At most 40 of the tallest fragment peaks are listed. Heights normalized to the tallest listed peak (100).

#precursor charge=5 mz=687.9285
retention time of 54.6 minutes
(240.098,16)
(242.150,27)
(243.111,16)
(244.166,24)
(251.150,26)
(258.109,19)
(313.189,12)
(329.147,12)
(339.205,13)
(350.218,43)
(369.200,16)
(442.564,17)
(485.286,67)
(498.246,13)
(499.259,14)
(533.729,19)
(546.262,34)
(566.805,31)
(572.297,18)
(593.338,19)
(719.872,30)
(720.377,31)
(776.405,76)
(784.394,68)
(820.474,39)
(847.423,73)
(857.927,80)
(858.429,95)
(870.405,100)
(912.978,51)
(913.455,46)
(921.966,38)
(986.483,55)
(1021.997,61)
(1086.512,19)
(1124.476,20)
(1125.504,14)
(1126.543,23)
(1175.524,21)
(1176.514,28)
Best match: ALQDQEHTVNQEAEQFEQAIEKDKQEHGR
Confidence in the match: fairly high
Intensity explained: 44%; Bond coverage: 12 of 28; Protein's organism: Mus musculus; Observed mass: 3434.606 Da; Residues whose order the peaks leave open: A1-Q3, D4-Q11, Q18-I20, K22-Q25, H27-R29
Peak assignments:
ion	m/z
y3	369.200
y4	498.246
y8^2	499.259
y9	1126.543
y12^2	719.872
y13^2	784.394
y14^2	857.927
y14^3	572.297
y15^2	921.966
y16^2	986.483
y17^2	1021.997
y18^2	1086.512
b3	313.189
y15-17^2	913.455
int. QEA	329.147
y12^2+i	720.377
y14^2+i	858.429

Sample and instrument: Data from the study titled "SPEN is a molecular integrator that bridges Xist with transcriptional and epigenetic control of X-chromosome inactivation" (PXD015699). In terms of species, the sample is from Mus musculus. Recorded for this sample: material: nuclear extract; extract: GFP-trap immunoprecipitate. Digestion of the proteins employed trypsin. The mass spectrometer used was Q Exactive HF-X, with HCD as the fragmentation method.